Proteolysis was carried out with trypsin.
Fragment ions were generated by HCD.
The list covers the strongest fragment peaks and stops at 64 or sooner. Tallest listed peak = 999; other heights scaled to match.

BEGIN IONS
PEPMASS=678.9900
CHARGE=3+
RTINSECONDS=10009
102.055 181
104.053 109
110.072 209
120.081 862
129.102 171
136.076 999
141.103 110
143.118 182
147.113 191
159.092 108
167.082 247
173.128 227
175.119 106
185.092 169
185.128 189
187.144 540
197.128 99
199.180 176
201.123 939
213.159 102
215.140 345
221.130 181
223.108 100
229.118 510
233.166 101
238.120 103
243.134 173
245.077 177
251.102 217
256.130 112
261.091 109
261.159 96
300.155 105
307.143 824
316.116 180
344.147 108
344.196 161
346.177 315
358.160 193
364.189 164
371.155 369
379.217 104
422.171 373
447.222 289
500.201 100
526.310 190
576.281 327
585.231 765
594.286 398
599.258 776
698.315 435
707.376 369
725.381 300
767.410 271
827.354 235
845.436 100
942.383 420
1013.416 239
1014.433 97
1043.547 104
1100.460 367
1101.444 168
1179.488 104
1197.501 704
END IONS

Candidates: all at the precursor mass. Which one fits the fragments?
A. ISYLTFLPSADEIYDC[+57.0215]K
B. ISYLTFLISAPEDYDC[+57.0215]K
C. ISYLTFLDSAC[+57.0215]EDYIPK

Candidate A: ISYLTFLPSADEIYDC[+57.0215]K.

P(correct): 90%
Identified fragments:
102.06,immonium E
120.08,immonium F
129.10,y1-H2O
136.08,immonium Y
147.11,y1
167.08,PS-H2O internal
173.13,a2
185.09,PS internal
187.14,LT-CO internal
197.13,LT-H2O internal
201.12,b2
215.14,LT internal
223.11,SY-CO internal
233.17,FL-CO internal
238.12,PSA-H2O internal
243.13,EI internal
245.08,DE internal
251.10,SY internal
256.13,PSA internal
261.16,FL internal
307.14,y2
346.18,b3-H2O
358.16,DEI internal
364.19,b3
371.16,PSAD internal
422.17,y3
500.20,PSADE internal
585.23,y4
599.26,y10(2+)
698.32,y5
707.38,b6-H2O
725.38,b6
827.35,y6
942.38,y7
1013.42,y8
1100.46,y9
1179.49,y10-H2O
1197.50,y10